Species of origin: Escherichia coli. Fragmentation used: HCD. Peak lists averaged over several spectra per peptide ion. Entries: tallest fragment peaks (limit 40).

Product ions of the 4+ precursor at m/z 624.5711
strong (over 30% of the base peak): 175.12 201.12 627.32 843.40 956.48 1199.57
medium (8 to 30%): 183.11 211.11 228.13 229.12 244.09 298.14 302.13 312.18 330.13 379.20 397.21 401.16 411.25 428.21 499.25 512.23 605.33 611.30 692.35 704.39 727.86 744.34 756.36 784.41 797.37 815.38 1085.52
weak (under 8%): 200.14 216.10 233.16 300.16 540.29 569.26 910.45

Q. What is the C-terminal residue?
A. The residue is arginine (R).

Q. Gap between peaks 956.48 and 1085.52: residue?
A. The residue matching the gap of 129.04 is glutamate (E), residue mass 129.04.

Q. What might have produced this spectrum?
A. EVSVDVDALLAAINEISESEVHR
Confidence: confident, 99%

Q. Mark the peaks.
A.
175.12 y1
200.14 internal IN-CO
201.12 a2
211.11 b2-H2O
216.10 internal NE-CO
228.13 internal IN
229.12 b2
244.09 internal NE
298.14 b3-H2O
300.16 internal DAL
302.13 internal SVD
312.18 y2
330.13 internal DVD
397.21 b4-H2O
401.16 internal DVDA
411.25 y3
428.21 internal AINE
512.23 b5-H2O
540.29 y4
611.30 b6-H2O
627.32 y5
692.35 y12(2+)
727.86 y13(2+)
744.34 b7
756.36 y6
784.41 y14(2+)
797.37 b8-H2O
815.38 b8
843.40 y7
910.45 b9-H2O
956.48 y8
1085.52 y9
1199.57 y10

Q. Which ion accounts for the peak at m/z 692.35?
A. The peak at m/z 692.35 is y12(2+): the last 12 residues (AINEISESEVHR), charge 2+.

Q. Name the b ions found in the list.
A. b2, b7 and b8.

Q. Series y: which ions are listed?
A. y1, y2, y3, y4, y5, y6, y7, y8, y9, y10, y12, y13 and y14.